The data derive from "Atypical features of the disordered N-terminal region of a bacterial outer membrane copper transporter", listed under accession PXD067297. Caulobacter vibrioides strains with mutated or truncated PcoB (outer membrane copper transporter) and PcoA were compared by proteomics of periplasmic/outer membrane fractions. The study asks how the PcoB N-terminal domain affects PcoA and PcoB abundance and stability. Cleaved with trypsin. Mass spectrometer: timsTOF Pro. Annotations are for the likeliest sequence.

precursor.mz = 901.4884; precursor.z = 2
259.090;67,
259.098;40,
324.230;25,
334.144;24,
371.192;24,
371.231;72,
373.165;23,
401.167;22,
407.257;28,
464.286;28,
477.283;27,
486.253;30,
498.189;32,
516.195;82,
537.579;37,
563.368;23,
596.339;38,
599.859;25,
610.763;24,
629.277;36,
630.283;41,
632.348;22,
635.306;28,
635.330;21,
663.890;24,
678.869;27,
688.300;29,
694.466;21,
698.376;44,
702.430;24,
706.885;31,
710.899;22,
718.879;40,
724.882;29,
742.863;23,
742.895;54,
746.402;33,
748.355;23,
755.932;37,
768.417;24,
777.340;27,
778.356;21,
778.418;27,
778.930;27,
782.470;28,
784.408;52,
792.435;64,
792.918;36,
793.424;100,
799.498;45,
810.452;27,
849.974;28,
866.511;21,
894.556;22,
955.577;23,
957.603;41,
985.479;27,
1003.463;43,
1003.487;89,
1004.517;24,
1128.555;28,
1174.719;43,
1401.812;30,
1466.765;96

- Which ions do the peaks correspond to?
  b(2) (259.090) | int. PLL (324.230) | int. AADL (371.192) | int. LTGV (371.231) | b(4) (401.167) | b(5)-18 (498.189) | b(5) (516.195) | b(6) (629.277) | y(7) (702.430) | b(14)^2 (742.895) | b(15)^2 (792.435) | y(8) (799.498) | y(9) (955.577) | b(9)-18 (985.479) | b(9) (1003.487) | y(13) (1401.812) | b(14)-18 (1466.765)

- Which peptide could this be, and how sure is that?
  1) EEAADLFARPLLTGVLS: 99%

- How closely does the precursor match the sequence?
  Against the calculated m/z of 901.4884, the error is 0.0 ppm.